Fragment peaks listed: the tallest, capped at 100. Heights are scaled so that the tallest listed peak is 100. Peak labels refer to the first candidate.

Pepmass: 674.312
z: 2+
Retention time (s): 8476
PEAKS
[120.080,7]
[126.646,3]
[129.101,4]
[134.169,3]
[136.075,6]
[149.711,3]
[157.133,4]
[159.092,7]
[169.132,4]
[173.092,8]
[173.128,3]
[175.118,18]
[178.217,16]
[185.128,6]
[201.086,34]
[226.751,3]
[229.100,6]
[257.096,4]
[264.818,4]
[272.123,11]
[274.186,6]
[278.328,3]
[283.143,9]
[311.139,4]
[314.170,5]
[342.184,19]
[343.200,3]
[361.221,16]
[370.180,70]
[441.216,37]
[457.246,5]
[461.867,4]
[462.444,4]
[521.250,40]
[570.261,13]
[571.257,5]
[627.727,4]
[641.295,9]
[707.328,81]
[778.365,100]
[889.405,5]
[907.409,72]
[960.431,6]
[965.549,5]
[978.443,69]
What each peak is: y6 (778.365), y5 (707.328), y7 (907.409), b3 (370.180), y8 (978.443), y4 (521.250), b4 (441.216), int AE (201.086), a3 (342.184), y1 (175.118), y3 (361.221), b5 (570.261), int AEA (272.123), b6 (641.295), int AE-CO (173.092), imm(W) (159.092), a2 (229.100), y8-H2O (960.431), int IA (185.128), y2 (274.186), int IAE (314.170), y7-H2O (889.405), b2 (257.096), int IA-CO (157.133)
Assignment: C[Pyro-carbamidomethyl]LIAEAWC[Carbamidomethyl]SVR
Certainty: moderate, 75%
Other contenders: another sequence or form [very weak, 25%]

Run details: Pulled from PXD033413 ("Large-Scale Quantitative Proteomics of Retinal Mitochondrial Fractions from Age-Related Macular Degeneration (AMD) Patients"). Species of origin: Homo sapiens. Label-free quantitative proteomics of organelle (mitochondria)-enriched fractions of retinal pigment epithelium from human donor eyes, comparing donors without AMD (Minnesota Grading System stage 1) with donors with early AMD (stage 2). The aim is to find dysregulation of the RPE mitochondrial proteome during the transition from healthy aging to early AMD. Experimental condition: material: retinal pigment epithelium, organelle-enriched fraction; clinical group: early AMD (Minnesota Grading System stage 2). Proteins were subjected to digestion with trypsin. Mass spectrometer used: Orbitrap Fusion Lumos.